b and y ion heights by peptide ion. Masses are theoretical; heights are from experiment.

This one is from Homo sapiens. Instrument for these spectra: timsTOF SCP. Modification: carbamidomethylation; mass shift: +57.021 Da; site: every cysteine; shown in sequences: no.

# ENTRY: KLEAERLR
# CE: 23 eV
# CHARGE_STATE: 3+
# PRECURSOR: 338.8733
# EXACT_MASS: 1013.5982
m/z  RelativeIntensity  assignment
322.696  37  y_5^2
371.229  28  b_3
387.217  37  y_6^2
442.266  24  b_4
443.759  100  y_7^2
444.304  19  y_3
571.309  21  b_5
573.347  28  y_4
644.384  15  y_5
773.426  17  y_6

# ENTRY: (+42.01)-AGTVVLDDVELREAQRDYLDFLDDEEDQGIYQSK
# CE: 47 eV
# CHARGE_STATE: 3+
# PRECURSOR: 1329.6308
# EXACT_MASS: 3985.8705
m/z  RelativeIntensity  assignment
470.261  18  b_5
525.267  69  y_4
823.431  23  y_7
897.971  100  b_16^2
912.467  9  b_9
955.484  73  b_17^2
1067.500  55  y_9

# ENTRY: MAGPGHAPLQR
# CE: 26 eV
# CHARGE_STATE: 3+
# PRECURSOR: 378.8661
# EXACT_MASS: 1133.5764
m/z  RelativeIntensity  assignment
361.209  71  y_6^2
389.720  54  y_7^2
438.246  100  y_8^2
466.757  60  y_9^2
513.314  55  y_4
584.352  31  y_5
721.410  60  y_6
778.432  42  y_7

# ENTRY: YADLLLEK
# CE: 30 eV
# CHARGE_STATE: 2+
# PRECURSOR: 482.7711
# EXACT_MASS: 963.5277
m/z  RelativeIntensity  assignment
235.108  56  b_2
276.155  25  y_2
350.135  27  b_3
389.239  54  y_3
463.219  25  b_4
502.324  62  y_4
576.303  26  b_5
615.408  26  y_5
730.435  100  y_6
801.472  70  y_7

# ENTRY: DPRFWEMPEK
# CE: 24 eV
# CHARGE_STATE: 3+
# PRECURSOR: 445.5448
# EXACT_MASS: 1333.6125
m/z  RelativeIntensity  assignment
351.672  25  b_5^2
373.208  100  y_3
410.189  35  y_6^2
416.193  10  b_6^2
481.713  24  b_7^2
504.249  27  y_4
516.257  30  b_4
561.774  30  y_8^2
610.300  37  y_9^2
633.291  29  y_5
702.336  19  b_5
831.378  21  b_6
962.419  17  b_7

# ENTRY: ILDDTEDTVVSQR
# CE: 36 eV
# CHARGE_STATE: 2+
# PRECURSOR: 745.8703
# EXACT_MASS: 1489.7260
m/z  RelativeIntensity  assignment
227.175  55  b_2
303.178  48  y_2
342.202  92  b_3
390.210  64  y_3
457.229  42  b_4
489.278  100  y_4
558.277  67  b_5
588.346  42  y_5
687.320  43  b_6
689.394  86  y_6
802.346  93  b_7
804.421  47  y_7
903.394  13  b_8
933.464  32  y_8
1034.511  23  y_9
1101.531  14  b_10
1149.538  29  y_10
1264.565  19  y_11
1377.649  39  y_12

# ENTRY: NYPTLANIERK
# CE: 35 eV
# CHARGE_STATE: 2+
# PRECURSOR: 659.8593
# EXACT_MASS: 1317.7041
m/z  RelativeIntensity  assignment
278.114  34  b_2
303.214  41  y_2
432.257  26  y_3
545.341  57  y_4
659.383  45  y_5
660.335  100  b_6
730.421  34  y_6
843.505  44  y_7
887.462  40  b_8
1041.605  25  y_9

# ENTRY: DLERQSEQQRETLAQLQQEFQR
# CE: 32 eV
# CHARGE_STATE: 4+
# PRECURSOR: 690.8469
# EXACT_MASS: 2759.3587
m/z  RelativeIntensity  assignment
303.178  12  y_2
365.180  18  b_6^2
418.206  3  y_6^2
450.246  18  y_3
474.749  14  y_7^2
514.262  16  b_4
538.778  22  y_8^2
557.760  27  b_9^2
579.289  40  y_4
681.362  19  y_11^2
700.332  27  b_11^2
707.347  31  y_5
750.856  18  b_12^2
807.398  25  b_13^2
835.406  16  y_6
842.916  47  b_14^2
858.395  8  b_7
906.945  100  b_15^2
948.490  16  y_7
963.487  20  b_16^2
1027.517  2  b_17^2
1091.546  34  b_18^2
1156.067  25  b_19^2

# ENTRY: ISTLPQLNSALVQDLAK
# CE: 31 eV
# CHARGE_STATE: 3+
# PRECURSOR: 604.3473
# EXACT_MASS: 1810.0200
m/z  RelativeIntensity  assignment
302.171  100  b_3
446.261  82  y_4
574.320  68  y_5
640.366  36  b_6
673.388  56  y_6
753.451  43  b_7
786.472  39  y_7
944.541  38  y_9

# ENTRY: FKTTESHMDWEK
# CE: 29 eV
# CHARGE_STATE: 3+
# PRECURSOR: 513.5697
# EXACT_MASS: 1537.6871
m/z  RelativeIntensity  assignment
276.171  99  b_2
377.218  83  b_3
416.203  73  b_7^2
423.184  88  y_6^2
462.235  70  y_3
531.221  72  y_8^2
539.237  15  b_9^2
577.262  45  y_4
581.745  55  y_9^2
607.309  72  b_5
632.269  100  y_10^2
632.277  59  b_10^2
694.341  40  b_6
696.317  52  y_11^2
708.302  68  y_5
932.393  58  y_7

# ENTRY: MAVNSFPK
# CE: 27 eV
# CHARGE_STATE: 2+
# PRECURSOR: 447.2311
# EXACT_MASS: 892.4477
m/z  RelativeIntensity  assignment
244.166  50  y_2
302.153  52  b_3
391.234  53  y_3
478.266  29  y_4
503.228  38  b_5
592.309  100  y_5
691.377  56  y_6
762.414  55  y_7

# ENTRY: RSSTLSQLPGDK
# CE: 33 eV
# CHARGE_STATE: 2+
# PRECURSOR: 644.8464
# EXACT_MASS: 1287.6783
m/z  RelativeIntensity  assignment
319.161  100  y_3
416.214  42  y_4
529.298  68  y_5
545.304  47  b_5
632.336  66  b_6
657.357  66  y_6
760.395  65  b_7
873.479  55  b_8
1142.580  16  b_11

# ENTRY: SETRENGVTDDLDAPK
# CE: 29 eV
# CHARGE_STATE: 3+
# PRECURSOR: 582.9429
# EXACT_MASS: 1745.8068
m/z  RelativeIntensity  assignment
244.166  35  y_2
302.140  54  b_5^2
315.203  50  y_3
387.187  30  y_7^2
387.672  49  b_7^2
430.230  36  y_4
437.207  68  b_8^2
437.711  51  y_8^2
474.231  22  b_4
487.245  100  y_9^2
487.731  41  b_9^2
543.314  53  y_5
637.299  44  y_12^2
658.341  31  y_6
715.350  37  y_13^2
717.316  47  b_6
765.873  59  y_14^2
773.368  44  y_7
774.338  95  b_7
873.406  30  b_8
874.415  51  y_8
1030.505  40  y_10
1204.508  25  b_11